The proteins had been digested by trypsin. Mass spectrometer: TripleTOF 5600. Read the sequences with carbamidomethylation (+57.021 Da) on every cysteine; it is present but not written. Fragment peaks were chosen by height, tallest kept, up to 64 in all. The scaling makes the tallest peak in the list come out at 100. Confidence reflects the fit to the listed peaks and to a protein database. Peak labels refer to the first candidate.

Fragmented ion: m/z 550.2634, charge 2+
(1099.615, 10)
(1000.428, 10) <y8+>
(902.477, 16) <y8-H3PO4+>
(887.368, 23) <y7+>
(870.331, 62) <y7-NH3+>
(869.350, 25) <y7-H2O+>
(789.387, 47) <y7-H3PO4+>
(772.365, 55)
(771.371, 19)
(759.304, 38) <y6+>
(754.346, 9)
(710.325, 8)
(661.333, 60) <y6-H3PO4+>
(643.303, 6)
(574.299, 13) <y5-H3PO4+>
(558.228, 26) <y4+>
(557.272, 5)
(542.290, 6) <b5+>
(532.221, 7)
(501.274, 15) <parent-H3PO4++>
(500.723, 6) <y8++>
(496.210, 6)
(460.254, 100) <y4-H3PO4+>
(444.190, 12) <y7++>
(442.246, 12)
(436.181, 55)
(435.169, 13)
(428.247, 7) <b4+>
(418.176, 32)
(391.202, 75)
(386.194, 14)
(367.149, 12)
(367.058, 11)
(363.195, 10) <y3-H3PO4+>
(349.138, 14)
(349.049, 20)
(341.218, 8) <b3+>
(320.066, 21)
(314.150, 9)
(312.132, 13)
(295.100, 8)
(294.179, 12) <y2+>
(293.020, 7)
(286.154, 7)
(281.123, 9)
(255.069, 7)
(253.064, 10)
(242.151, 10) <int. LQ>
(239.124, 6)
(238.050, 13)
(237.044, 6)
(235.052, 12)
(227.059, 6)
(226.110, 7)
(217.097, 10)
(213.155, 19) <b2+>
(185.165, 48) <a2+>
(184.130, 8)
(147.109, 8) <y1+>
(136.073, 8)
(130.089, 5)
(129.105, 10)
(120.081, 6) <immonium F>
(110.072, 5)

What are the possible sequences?
1. VLQSNPS[Phospho]FK (99%)

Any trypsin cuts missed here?
The peptide contains none.

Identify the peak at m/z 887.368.
m/z 887.368 is y7+: the last 7 residues (QSNPSFK), charge 1+.

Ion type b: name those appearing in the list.
b2, b3, b4 and b5.